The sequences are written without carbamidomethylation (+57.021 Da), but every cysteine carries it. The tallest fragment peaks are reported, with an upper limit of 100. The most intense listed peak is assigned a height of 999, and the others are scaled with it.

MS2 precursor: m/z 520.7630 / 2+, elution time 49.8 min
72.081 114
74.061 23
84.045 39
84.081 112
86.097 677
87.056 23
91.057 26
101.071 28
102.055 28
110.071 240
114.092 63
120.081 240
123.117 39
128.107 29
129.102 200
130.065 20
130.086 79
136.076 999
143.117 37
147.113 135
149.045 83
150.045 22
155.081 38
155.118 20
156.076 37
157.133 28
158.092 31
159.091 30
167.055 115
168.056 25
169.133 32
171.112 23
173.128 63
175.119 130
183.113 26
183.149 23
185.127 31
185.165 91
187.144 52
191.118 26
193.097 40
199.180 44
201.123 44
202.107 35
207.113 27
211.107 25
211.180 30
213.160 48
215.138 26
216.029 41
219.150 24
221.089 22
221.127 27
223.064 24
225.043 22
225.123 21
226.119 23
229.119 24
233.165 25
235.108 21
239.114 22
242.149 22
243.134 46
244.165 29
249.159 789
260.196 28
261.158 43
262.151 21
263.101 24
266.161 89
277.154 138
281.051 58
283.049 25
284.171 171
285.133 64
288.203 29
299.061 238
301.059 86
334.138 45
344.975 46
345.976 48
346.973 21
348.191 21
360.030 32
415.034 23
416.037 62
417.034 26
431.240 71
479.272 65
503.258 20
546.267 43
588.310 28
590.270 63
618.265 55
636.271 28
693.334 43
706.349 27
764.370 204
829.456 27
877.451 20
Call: YIAFDFHK - confident
Modifications: none | Formula: C52H69N11O12 | Calculated mass: 1039.5127 Da | Share of listed intensity explained: 59% | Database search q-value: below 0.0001 | Protein: Phosphatidylinositol-3-phosphatase SAC1 (Sacm1l, Q9EP69) | Residues: 335-342 | Taxon: Mus musculus | Neutral mass: 1039.511 Da | Order not fixed by the main ion series: none
Annotation: 147.113: y1 +K; 284.171: y2 +H; 431.240: y3 +F; 546.267: y4 +D; 693.334: y5 +F; 764.370: y6 +A; 877.451: y7 +I; 277.154: b2 +YI; 348.191: b3 +A; 129.102: y1-H2O; 130.086: y1-NH3; 266.161: y2-H2O; 249.159: a2; 157.133: IA-CO internal; 185.127: IA internal; 235.108: FD-CO internal; 263.101: FD internal; 285.133: FH internal; 334.138: AFD internal; 84.081: Imm-K-NH3; 86.097: Imm-L/I; 110.071: Imm-H; 120.081: Imm-F; 136.076: Imm-Y

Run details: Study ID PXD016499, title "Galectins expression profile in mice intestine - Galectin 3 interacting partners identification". The sample originates from Mus musculus. Sample details: strain: C57BL/6; material: jejunum enterocytes. Cleavage enzyme: trypsin. Ions fragmented via HCD.